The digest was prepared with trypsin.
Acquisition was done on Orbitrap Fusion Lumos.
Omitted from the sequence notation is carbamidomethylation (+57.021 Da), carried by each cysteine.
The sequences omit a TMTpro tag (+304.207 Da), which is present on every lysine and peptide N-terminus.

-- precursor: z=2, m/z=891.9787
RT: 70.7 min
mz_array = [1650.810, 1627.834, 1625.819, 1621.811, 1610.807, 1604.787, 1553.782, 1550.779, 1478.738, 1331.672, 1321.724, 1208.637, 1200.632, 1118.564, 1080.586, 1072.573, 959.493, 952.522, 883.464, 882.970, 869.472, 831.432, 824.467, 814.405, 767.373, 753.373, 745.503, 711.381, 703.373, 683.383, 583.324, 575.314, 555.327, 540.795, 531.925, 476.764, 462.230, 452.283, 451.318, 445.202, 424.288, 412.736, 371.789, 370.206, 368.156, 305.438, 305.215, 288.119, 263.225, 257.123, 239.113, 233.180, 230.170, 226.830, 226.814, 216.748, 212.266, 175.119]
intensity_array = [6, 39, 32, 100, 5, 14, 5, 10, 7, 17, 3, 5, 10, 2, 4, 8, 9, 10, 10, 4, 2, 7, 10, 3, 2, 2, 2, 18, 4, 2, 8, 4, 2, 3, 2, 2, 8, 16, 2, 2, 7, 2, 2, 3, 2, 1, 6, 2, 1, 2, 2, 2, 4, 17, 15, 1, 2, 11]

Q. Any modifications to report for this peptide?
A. Nope.

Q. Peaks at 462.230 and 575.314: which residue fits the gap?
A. Taking the difference yields 113.084, in agreement with leucine or isoleucine (L/I), residue mass 113.084.

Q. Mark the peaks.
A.
y1	175.119
y4	462.230
y5	575.314
y6	703.373
y7	831.432
y8	959.493
y9	1072.573
y10	1200.632
y11	1331.672
b1	452.283
b2	583.324
b3	711.381
b4	824.467
b5	952.522
b6	1080.586
b7	1208.637
b8	1321.724
y4-NH3	445.202
y7-NH3	814.405
a1	424.288
a2	555.327
a3	683.383
p-H2O++	882.970
p-NH3++	883.464
int(SAE)	288.119
int(QLQ)	370.206
whole tag	305.215

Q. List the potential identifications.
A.
- FMQLQQQISAER, 99%

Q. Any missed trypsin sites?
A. Zero.